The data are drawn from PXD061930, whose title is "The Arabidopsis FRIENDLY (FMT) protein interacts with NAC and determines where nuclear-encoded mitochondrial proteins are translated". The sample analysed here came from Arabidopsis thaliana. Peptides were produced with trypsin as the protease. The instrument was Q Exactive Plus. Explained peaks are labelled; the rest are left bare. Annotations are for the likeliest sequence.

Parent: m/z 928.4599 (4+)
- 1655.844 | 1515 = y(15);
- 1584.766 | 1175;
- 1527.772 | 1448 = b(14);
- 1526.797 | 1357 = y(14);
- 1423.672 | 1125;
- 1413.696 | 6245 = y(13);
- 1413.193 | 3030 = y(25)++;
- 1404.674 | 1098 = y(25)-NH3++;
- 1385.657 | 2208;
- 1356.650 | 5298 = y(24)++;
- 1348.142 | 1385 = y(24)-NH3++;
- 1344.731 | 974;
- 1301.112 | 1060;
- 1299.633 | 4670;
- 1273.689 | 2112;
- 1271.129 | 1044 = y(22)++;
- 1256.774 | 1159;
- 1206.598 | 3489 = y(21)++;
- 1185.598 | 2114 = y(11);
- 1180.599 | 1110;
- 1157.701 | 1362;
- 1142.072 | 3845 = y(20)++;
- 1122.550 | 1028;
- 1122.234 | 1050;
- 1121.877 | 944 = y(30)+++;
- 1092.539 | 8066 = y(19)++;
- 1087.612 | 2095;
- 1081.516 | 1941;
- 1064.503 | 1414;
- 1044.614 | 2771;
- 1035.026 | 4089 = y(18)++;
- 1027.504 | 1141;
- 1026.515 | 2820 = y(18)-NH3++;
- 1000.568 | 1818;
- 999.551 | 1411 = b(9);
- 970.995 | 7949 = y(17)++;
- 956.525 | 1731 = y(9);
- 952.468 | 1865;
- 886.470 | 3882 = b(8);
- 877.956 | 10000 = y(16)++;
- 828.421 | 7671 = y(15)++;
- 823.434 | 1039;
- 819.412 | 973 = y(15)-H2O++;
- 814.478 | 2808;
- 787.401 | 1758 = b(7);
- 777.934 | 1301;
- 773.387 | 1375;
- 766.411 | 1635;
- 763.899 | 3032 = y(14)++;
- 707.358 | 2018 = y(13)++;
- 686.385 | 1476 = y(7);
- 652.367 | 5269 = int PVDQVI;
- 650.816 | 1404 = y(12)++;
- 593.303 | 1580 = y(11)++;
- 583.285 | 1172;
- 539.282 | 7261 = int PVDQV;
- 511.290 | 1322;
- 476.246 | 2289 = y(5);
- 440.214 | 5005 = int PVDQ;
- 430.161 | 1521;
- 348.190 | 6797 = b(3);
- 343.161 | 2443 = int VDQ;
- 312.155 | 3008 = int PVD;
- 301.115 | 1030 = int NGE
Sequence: AYIPVDQVINGEEVDQWVEILDNDRNPIQGGSK
ID confidence: almost certain
Modified residues: none
Elemental formula: C162H252N44O56
Theoretical neutral mass: 3709.8224 Da
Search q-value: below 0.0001
Measured neutral mass: 3709.810 Da
Residues whose order the peaks leave open: A1-I3, P4-Q7, N10-G11, N23-D24, R25-N26, P27-I28, Q29-K33